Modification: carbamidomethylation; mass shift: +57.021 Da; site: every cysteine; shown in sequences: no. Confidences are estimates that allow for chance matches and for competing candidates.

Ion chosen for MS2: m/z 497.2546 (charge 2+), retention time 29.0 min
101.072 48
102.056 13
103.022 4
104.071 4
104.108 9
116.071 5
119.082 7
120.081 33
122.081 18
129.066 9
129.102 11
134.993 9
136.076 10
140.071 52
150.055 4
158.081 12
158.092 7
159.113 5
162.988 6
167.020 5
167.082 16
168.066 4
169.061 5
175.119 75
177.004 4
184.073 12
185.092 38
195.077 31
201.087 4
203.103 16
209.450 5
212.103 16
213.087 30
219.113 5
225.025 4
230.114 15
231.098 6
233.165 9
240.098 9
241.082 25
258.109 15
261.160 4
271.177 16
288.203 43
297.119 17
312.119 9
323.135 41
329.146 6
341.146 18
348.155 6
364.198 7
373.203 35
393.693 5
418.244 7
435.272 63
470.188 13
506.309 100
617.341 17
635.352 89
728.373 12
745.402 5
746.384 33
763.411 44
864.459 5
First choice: ETQEAFIR
Reliability: 0.99
Molecular formula: C43H68N12O15; Monoisotopic mass: 992.4927 Da; Matched intensity: 66%; Backbone bonds with an ion: 7 of 7; Stretches of unproven order: none
Annotated peaks:
506.31 → y4
635.35 → y5
175.12 → y1
435.27 → y3
101.07 → immonium Q
763.41 → y6
288.20 → y2
373.20 → y6-H2O^2+
120.08 → immonium F
746.38 → y6-NH3
213.09 → b2-H2O
341.15 → b3-H2O
617.34 → y5-H2O
203.10 → a2
271.18 → y2-NH3
212.10 → int. TQ-H2O
258.11 → int. QE
230.11 → int. TQ
102.06 → a1
470.19 → b4-H2O
233.17 → int. FI-CO
240.10 → int. QE-H2O
418.24 → y3-NH3
158.09 → y1-NH3
348.16 → int. EAF
231.10 → b2
329.15 → int. QEA
219.11 → int. AF
745.40 → y6-H2O
864.46 → y7
201.09 → int. EA
261.16 → int. FI

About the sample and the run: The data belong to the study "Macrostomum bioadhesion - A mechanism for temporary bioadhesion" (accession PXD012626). The sample derives from Macrostomum lignano. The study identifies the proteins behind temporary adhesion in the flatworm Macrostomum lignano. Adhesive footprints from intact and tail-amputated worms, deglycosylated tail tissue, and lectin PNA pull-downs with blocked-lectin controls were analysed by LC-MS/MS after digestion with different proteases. Footprint, tail tissue or PNA pull-down proteins reduced (DTT), alkylated (iodoacetamide), digested with trypsin, chymotrypsin, V8, LysC or LysN, ZipTip C18 cleanup; nano-HPLC C18 column coupled to Q Exactive. Digested with trypsin. Measured on Q Exactive (HCD).